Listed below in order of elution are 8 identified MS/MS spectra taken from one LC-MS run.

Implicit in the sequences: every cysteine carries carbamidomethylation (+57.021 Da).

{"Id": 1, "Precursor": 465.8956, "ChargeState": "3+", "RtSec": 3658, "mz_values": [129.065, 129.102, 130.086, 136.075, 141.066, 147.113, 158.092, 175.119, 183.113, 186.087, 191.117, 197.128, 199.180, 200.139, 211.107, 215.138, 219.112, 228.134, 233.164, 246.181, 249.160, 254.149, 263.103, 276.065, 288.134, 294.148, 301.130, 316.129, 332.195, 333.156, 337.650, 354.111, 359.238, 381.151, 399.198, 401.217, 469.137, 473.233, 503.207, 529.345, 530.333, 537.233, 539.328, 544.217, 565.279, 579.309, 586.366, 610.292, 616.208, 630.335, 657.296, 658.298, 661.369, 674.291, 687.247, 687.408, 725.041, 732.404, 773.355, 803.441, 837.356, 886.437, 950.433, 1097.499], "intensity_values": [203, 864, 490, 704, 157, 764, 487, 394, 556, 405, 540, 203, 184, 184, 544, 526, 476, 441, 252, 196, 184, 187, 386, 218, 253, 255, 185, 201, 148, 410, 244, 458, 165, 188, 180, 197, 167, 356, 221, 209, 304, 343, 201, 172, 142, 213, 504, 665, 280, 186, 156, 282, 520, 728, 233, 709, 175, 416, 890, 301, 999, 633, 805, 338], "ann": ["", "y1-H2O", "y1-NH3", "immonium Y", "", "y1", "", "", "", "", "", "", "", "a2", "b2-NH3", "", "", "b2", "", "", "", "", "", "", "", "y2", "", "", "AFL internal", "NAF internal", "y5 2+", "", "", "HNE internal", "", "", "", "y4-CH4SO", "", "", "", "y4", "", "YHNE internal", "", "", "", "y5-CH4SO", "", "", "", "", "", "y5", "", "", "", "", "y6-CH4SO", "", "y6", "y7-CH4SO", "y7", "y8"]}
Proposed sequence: LNAFLYHNEM[Oxidation]K
Posterior probability: 99%
Lower-ranked matches: n/a
Modifications: oxidation on M10
Calculated monoisotopic mass: 1394.6653 Da
Matched intensity: 47%
Protein match: Uncharacterized protein (g.16097, A0A1B6G5A7)
Residues: 112-122
Order not shown by the fragments: L1-N2, N8-E9

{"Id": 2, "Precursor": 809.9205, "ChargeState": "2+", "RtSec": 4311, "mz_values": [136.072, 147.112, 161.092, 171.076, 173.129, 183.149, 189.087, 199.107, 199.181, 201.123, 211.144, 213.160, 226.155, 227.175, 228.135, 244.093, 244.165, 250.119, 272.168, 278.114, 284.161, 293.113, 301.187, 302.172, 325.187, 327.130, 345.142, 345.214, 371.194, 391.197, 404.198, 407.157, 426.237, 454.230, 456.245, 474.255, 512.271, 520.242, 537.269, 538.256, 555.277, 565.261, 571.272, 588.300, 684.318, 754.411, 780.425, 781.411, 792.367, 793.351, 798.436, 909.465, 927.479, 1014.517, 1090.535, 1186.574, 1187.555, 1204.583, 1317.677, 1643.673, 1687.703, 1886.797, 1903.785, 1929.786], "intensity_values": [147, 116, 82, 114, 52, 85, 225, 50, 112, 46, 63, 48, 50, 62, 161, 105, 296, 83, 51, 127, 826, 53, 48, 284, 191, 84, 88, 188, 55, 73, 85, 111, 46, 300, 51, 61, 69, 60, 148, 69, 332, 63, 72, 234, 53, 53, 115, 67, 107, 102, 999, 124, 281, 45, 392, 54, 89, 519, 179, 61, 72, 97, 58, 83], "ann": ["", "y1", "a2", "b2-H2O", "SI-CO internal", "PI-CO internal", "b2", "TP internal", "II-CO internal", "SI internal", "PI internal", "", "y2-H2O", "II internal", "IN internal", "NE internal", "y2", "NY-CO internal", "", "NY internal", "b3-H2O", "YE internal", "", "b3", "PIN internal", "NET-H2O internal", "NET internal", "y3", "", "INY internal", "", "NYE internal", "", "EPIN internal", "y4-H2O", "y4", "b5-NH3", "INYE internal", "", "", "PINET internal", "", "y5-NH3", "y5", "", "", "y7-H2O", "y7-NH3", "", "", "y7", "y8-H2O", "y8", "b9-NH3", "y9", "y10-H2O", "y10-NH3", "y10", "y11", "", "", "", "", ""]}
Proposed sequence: TSIINYEPINETPK
Posterior probability: 99%
Lower-ranked matches: n/a
Modifications: none
Calculated monoisotopic mass: 1617.8250 Da
Matched intensity: 84%
Protein match: Uncharacterized protein (g.18505, A0A1B6G0V9)
Residues: 98-111
Order not shown by the fragments: T1-S2, P8-I9

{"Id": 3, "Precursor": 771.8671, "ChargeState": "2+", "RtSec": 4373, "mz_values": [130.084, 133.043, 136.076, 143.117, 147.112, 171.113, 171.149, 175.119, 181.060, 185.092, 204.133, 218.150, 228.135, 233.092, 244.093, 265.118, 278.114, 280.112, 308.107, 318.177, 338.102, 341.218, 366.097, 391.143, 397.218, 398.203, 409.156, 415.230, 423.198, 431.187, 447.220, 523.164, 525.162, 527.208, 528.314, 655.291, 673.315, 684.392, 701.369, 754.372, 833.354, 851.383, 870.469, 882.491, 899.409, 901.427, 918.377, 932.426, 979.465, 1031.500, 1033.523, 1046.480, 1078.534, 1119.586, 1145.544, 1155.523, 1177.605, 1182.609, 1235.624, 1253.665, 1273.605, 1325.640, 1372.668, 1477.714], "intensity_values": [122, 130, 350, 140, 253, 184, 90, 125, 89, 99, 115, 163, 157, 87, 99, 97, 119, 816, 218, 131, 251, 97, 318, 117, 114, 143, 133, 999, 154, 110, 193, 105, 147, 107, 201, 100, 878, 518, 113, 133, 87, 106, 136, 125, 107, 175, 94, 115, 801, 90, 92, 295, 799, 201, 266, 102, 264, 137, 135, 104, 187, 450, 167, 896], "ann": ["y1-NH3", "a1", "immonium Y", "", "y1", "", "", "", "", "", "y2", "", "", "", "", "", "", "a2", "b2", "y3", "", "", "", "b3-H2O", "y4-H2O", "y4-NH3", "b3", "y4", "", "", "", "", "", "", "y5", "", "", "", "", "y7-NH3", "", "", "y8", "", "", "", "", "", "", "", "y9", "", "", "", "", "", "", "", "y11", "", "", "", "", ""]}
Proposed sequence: CFTTYVQDLPNGK
Posterior probability: 99%
Lower-ranked matches: n/a
Modifications: only the fixed ones
Calculated monoisotopic mass: 1541.7184 Da
Matched intensity: 30%
Order not shown by the fragments: C1-F2, V6-D8

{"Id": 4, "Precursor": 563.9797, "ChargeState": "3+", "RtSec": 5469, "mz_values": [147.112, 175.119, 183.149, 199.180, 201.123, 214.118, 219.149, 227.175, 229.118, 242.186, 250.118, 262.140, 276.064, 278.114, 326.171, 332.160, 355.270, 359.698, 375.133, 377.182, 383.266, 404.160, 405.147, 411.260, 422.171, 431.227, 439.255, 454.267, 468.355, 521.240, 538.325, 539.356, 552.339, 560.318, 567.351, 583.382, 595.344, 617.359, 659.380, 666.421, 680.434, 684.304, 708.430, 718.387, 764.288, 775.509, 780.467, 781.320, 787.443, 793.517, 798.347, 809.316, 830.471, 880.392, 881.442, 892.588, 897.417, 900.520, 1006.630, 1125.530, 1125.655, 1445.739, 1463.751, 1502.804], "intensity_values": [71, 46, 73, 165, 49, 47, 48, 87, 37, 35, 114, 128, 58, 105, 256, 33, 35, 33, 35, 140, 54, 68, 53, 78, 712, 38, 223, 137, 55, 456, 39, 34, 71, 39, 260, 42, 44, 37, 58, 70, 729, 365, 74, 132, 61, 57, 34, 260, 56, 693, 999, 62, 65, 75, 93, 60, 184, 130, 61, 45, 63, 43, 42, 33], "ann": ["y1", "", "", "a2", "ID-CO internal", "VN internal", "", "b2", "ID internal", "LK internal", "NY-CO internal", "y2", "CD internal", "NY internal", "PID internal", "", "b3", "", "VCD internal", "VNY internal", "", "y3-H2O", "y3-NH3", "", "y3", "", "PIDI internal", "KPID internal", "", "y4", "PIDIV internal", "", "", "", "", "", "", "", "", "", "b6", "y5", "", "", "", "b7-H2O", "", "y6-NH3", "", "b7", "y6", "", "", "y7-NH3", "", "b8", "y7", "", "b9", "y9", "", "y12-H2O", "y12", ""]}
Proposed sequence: LLKPIDIVNYVCDK
Posterior probability: 99%
Lower-ranked matches: n/a
Modifications: only the fixed ones
Calculated monoisotopic mass: 1688.9171 Da
Matched intensity: 78%
Order not shown by the fragments: P4-I5

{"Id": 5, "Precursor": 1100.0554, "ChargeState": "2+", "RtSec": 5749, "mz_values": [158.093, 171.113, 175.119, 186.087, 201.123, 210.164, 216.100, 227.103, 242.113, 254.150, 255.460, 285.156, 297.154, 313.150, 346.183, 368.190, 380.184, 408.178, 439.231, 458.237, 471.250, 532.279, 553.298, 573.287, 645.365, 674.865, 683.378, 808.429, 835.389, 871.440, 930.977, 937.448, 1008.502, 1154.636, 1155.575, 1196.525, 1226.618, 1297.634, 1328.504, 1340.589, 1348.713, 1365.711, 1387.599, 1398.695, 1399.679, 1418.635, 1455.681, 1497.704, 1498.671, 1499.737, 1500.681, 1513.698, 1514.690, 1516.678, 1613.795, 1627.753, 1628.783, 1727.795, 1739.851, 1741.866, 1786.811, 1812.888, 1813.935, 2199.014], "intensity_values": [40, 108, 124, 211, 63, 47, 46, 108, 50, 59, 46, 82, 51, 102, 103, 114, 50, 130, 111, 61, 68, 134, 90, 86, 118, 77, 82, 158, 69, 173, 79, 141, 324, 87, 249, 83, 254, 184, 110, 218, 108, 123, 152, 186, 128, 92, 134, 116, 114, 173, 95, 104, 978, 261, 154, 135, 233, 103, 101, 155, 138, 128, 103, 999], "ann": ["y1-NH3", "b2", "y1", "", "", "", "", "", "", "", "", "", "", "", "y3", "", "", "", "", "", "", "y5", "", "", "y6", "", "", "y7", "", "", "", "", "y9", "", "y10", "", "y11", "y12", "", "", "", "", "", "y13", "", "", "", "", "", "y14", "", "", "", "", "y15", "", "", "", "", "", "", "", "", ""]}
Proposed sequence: AVLSTNNTTAAFAEYLSVGNR
Posterior probability: 99%
Lower-ranked matches: n/a
Modifications: none
Calculated monoisotopic mass: 2198.0968 Da
Matched intensity: 24%
Order not shown by the fragments: A1-V2, L3-N6, A13-E14, S17-V18, G19-N20

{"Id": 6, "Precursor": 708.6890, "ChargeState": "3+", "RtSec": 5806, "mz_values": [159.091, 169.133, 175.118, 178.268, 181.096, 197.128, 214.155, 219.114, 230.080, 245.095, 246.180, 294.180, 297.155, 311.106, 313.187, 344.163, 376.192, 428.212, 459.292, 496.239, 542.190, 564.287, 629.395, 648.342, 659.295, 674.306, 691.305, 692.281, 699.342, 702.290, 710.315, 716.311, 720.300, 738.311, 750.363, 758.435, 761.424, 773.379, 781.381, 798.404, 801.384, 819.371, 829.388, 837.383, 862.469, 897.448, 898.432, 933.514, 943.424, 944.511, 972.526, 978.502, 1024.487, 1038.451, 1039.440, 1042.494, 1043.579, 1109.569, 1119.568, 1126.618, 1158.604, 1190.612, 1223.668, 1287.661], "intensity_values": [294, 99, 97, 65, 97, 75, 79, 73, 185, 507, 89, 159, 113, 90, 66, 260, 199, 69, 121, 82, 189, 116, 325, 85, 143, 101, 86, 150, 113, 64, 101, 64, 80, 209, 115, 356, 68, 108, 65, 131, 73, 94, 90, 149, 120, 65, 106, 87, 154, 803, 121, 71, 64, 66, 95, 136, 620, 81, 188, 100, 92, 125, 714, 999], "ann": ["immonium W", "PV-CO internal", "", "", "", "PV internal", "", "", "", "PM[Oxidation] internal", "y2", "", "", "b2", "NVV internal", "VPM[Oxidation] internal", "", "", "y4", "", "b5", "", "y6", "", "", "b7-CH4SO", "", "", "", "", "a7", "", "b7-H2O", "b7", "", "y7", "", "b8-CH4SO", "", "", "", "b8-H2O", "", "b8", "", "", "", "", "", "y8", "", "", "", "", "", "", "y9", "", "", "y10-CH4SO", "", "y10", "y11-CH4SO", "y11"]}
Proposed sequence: YM[Oxidation]SSGPVVPM[Oxidation]VWEGLNVVK
Posterior probability: 99%
Lower-ranked matches: n/a
Modifications: oxidation on M2 and oxidation on M10
Calculated monoisotopic mass: 2123.0431 Da
Matched intensity: 62%
Protein match: Nucleoside diphosphate kinase (g.6984, A0A1B6FKS2)
Residues: 84-102
Order not shown by the fragments: Y1-M2, S3-G5, P6-V7, G14-L15, N16-V17, V18-K19

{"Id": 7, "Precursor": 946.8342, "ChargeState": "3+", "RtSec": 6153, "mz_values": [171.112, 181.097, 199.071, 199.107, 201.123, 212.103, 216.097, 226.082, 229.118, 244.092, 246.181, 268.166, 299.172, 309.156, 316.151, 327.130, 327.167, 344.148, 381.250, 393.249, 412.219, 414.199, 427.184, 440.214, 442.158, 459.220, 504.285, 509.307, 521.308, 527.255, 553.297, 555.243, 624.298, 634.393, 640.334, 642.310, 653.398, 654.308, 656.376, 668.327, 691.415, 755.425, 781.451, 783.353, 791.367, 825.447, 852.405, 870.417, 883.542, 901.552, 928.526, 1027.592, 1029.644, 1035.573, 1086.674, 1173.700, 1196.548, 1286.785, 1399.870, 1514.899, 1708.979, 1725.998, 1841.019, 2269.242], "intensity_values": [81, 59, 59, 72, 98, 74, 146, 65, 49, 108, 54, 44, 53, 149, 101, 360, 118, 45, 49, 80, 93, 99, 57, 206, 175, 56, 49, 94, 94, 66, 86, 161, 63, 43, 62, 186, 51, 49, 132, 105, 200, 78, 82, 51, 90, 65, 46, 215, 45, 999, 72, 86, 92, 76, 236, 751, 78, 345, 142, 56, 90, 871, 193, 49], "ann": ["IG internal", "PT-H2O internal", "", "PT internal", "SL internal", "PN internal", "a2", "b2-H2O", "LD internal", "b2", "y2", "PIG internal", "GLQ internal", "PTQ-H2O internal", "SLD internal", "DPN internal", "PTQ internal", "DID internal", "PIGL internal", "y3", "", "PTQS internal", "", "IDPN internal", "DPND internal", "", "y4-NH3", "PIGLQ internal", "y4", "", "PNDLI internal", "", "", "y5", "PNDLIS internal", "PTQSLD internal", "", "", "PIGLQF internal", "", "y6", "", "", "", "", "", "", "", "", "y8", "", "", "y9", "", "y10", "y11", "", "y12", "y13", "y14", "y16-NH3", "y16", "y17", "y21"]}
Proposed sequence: NEPTQSLDIDPNDLISGKPIGLQFVK
Posterior probability: 99%
Lower-ranked matches: n/a
Modifications: none
Calculated monoisotopic mass: 2837.4811 Da
Matched intensity: 80%
Protein match: Thioredoxin domain-containing protein (g.24038, A0A1B6GKS1)
Residues: 208-233
Order not shown by the fragments: N1-E2, P3-Q5, S6-I9, P11-N12, P19-I20, V25-K26

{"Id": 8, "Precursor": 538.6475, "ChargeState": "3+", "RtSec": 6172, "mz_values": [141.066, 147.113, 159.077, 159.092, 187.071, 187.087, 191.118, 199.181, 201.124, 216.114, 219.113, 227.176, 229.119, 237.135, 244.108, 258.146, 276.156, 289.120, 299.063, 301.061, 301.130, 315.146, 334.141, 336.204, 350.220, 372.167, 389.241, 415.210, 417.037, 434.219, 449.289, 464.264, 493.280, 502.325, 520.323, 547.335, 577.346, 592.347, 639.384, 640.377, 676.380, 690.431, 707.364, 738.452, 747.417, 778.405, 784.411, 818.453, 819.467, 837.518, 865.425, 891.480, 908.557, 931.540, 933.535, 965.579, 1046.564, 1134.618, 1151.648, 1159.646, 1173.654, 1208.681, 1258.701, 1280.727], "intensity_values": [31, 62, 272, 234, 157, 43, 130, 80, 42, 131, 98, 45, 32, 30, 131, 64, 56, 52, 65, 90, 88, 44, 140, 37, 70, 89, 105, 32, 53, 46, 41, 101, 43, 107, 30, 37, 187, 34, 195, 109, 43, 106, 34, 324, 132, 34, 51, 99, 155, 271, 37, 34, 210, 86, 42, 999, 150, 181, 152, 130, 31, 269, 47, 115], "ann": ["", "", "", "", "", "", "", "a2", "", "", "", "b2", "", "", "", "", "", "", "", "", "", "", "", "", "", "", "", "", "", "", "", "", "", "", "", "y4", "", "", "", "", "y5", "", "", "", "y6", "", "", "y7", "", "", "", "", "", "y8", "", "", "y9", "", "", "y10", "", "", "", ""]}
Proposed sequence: ILEVLDLAAEFKPR
Posterior probability: 90%
Lower-ranked matches: n/a
Modifications: none
Calculated monoisotopic mass: 1612.9188 Da
Matched intensity: 11%
Protein match: Prostamide/prostaglandin F synthase (g.22917, A0A1B6EYU7)
Residues: 174-187
Order not shown by the fragments: E3-V4, F11-R14
Likely co-fragmented peptide: DAFAGWGAVVHIIEK [z=3] - y1 147.113, b2 187.071, y2 276.156, b3 334.141, y3 389.241, y4 502.325, y5 639.384, y6 738.452, y7 837.518, y8 908.557, y9 965.579, y11 1208.681

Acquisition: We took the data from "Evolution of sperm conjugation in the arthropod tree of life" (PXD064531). Sample conditions: organism: Cuerna striata; material: spermatostyles (pooled from several males); extract: SDS-PAGE gel slice, in-gel tryptic digest; fraction: gel slice 4. Proteins were proteolysed with trypsin. Spectra were acquired on Orbitrap Fusion Lumos.